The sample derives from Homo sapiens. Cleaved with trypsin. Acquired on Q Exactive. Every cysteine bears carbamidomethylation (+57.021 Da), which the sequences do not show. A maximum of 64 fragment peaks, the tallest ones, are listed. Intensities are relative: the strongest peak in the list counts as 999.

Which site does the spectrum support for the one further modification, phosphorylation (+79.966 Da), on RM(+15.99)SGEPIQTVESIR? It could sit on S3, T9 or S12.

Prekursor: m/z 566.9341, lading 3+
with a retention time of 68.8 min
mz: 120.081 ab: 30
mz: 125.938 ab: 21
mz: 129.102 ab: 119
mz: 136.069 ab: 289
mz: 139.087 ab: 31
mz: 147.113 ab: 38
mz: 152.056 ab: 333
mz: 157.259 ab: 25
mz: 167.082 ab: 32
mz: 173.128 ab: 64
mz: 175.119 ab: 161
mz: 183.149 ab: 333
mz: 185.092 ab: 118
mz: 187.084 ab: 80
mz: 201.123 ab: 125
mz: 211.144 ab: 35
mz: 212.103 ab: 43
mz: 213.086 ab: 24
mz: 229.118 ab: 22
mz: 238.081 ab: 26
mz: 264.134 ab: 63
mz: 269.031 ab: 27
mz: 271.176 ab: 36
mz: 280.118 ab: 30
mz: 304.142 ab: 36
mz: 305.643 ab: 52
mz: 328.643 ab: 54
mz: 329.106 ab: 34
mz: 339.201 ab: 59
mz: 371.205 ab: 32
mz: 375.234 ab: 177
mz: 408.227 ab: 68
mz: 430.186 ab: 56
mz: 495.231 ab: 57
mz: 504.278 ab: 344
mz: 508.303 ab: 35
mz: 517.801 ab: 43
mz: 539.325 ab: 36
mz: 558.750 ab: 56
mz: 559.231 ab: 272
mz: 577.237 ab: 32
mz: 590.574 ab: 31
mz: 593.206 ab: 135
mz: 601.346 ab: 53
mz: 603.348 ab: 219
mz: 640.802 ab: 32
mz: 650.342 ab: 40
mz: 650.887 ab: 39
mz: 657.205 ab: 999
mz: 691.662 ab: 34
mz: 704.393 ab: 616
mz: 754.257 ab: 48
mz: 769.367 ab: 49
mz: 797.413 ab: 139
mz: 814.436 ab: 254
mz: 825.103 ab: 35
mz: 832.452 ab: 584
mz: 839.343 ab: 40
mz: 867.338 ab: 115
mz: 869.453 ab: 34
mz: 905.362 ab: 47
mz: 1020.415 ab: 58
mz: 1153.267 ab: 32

Answer: S3 (RM(+15.99)S(+79.97)GEPIQTVESIR). S3 accounts for b5 at 657.205, y6 at 704.393 and y7 at 832.452, which T9 cannot do. The fragment evidence, b5 at 657.205, y6 at 704.393 and y7 at 832.452, agrees with S3 but not with S12.

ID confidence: 99%
What each peak is: 657.205 (b5), 704.393 (y6), 832.452 (y7), 504.278 (y4), 183.149 (internal PI-28), 559.231 (b5-98), 814.436 (y7-18), 603.348 (y5), 375.234 (y3), 175.119 (y1), 593.206 (b5-64), 201.123 (internal TV), 867.338 (b7), 187.084 (b3-98^2), 173.128 (internal TV-28), 339.201 (internal PIQ), 430.186 (b4-98), 328.643 (b6-98^2), 769.367 (b7-98), 754.257 (b6), 839.343 (a7), 271.176 (y2-17), 304.142 (b2), 211.144 (internal PI), 329.106 (b5^2), 280.118 (b5-98^2), 229.118 (internal VE)